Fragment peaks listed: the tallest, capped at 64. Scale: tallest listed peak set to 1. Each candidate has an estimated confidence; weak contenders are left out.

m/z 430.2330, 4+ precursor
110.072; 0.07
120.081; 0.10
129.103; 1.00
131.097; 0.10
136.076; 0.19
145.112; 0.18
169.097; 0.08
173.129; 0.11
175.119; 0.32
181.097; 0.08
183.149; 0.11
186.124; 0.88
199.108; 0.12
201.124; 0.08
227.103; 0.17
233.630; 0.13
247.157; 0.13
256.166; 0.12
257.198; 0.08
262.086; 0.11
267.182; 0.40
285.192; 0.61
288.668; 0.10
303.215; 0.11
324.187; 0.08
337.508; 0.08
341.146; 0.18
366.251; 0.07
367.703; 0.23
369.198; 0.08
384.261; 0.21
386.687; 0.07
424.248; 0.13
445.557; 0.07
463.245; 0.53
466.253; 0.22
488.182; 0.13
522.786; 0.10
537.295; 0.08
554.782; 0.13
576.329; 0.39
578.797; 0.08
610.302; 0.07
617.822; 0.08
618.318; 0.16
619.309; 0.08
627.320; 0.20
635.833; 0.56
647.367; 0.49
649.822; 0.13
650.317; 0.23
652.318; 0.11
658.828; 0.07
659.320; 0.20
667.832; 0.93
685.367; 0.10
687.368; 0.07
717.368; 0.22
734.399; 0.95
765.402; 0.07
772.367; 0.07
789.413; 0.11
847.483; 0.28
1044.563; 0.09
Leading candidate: VGKVPENM[+15.9949]LSAIC[+57.0215]KR 0.99
Molecular formula: C72H128N22O22S2
Calculated mass: 1716.9015 Da
Precursor error: +0.8 ppm
Share of listed intensity explained: 77%
Cleavages seen: 11 of 14
From protein: Mitogen-activated protein kinase kinase 1 (MKK1, Q94A06)
Residues: 158-172
Species: Arabidopsis thaliana
Fragment ions: y1 = 175.119 | y2 = 303.215 | y3 = 463.245 | y4 = 576.329 | y4 2+ = 288.668 | y5 = 647.367 | y5 2+ = 324.187 | y6 = 734.399 | y6 2+ = 367.703 | y7 = 847.483 | y7 2+ = 424.248 | y9 2+ = 554.782 | y10 2+ = 619.309 | y11 2+ = 667.832 | y11 3+ = 445.557 | y12 2+ = 717.368 | b3 = 285.192 | b4 = 384.261 | y9-CH4SO = 1044.563 | y9-CH4SO 2+ = 522.786 | y10-H2O 2+ = 610.302 | y11-CH4SO 2+ = 635.833 | y11-H2O 2+ = 658.828 | y11-NH3 2+ = 659.320 | y12-CH4SO 2+ = 685.367 | b3-H2O = 267.182 | b4-H2O = 366.251 | a2 = 129.103 | a3 = 257.198 | int. LS-CO = 173.129 | int. GK = 186.124 | int. PE-CO = 199.108 | int. LS = 201.124 | int. PE = 227.103 | int. NM[+15.9949] = 262.086 | int. PEN = 341.146 | int. PENM[+15.9949] = 488.182

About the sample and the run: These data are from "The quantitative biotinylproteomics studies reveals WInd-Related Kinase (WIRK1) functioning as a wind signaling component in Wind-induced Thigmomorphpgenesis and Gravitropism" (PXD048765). The sample was prepared from Arabidopsis thaliana. Sample details: material: aerial parts; treatment: wind 4 m/s for 5 min; genotype: MKK1-TurboID transgenic. MS used: Orbitrap Fusion Lumos.